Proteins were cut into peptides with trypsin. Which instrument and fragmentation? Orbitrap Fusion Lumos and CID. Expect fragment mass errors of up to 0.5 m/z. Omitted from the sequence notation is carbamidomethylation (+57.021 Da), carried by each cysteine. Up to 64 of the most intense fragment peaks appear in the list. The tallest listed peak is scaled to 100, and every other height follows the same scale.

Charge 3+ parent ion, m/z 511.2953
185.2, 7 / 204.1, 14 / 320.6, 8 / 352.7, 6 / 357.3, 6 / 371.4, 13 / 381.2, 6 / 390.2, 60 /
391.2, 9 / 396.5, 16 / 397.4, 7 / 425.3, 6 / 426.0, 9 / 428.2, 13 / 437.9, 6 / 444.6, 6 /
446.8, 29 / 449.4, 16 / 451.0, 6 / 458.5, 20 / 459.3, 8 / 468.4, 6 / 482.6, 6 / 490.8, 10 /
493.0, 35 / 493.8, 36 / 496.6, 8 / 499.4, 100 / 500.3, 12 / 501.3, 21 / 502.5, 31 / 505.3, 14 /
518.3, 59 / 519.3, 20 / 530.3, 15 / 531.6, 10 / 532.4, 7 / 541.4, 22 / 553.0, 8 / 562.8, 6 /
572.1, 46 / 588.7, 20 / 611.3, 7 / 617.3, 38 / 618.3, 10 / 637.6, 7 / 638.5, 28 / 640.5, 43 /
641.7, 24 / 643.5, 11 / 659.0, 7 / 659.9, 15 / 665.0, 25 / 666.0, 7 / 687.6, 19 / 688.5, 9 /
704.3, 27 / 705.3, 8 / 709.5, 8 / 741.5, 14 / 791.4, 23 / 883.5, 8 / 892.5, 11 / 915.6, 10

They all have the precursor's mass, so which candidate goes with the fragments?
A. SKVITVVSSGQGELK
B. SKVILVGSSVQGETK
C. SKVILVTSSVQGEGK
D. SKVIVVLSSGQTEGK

C - SKVILVTSSVQGEGK.

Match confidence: 99%
Ion assignments: y4 = 390.2 | y5 = 518.3 | b11 2+ = 572.1 | b6 = 640.5 | y6 = 617.3 | y9 2+ = 446.8 | y7 = 704.3 | b13 2+ = 665.0 | b6 iso1 = 641.7 | y8 = 791.4 | b5 = 541.4 | y5-NH3 = 501.3 | b9 2+ = 458.5 | y5 iso1 = 519.3 | y8 2+ = 396.5 | b9-H2O 2+ = 449.4 | b7 = 741.5 | prec-H2O 3+ = 505.3 | y2 = 204.1 | b4 = 428.2 | b7 2+ = 371.4 | y9 = 892.5 | y6 iso1 = 618.3 | b9 = 915.6 | y4 iso1 = 391.2 | y7 iso1 = 705.3 | y11 2+ = 553.0 | y13 2+ = 659.0 | y7 2+ = 352.7